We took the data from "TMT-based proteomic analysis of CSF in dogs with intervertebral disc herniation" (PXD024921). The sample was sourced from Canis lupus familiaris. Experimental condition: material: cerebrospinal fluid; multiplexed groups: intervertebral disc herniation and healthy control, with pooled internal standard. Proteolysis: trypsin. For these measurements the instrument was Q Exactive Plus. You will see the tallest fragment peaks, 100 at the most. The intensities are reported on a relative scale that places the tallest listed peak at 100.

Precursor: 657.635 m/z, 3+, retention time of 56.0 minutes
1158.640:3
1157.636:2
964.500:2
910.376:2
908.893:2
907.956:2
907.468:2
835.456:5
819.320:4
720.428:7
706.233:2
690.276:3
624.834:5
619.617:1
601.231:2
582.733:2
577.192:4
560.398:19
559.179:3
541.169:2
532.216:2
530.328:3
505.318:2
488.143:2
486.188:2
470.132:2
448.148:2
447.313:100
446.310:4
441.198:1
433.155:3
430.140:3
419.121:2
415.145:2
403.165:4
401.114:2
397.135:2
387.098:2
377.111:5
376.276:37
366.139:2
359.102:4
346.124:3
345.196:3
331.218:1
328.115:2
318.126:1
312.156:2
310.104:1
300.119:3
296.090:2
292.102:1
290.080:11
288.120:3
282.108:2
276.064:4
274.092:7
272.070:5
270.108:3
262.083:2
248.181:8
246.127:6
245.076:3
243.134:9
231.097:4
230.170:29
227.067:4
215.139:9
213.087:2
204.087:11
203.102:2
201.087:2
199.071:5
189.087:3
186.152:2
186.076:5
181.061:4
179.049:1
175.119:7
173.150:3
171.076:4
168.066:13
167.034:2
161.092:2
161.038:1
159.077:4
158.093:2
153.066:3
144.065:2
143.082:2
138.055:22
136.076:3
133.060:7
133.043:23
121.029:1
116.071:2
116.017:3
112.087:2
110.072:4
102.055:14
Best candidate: IEC(cam)ESAESTEDC(cam)IAK(tmt), 99%
PTMs: carbamidomethylation on C3, carbamidomethylation on C12 and a TMT 6/10/11-plex tag on K15
Intensity explained: 53%
Bond coverage: 10 of 14
Measured neutral mass: 1969.883 Da
Annotated peaks: 102.06 -> E immonium; 133.04 -> C(cam) immonium; 215.14 -> a_2+; 230.17 -> tag ion; 243.13 -> b_2+; 270.11 -> int. ESA-H2O; 288.12 -> int. ESA; 328.12 -> int. TED-H2O; 346.12 -> int. TED; 359.10 -> int. C(cam)ES-H2O; 376.28 -> y_1+; 377.11 -> int. C(cam)ES; 401.11 -> int. EC(cam)E-H2O; 403.17 -> b_3+; 419.12 -> int. EC(cam)E; 433.16 -> int. STED; 447.31 -> y_2+; 448.15 -> int. C(cam)ESA; 560.40 -> y_3+; 601.23 -> b_5-H2O+; 690.28 -> b_6+; 720.43 -> y_4+; 819.32 -> b_7+; 835.46 -> y_5+; 964.50 -> y_6+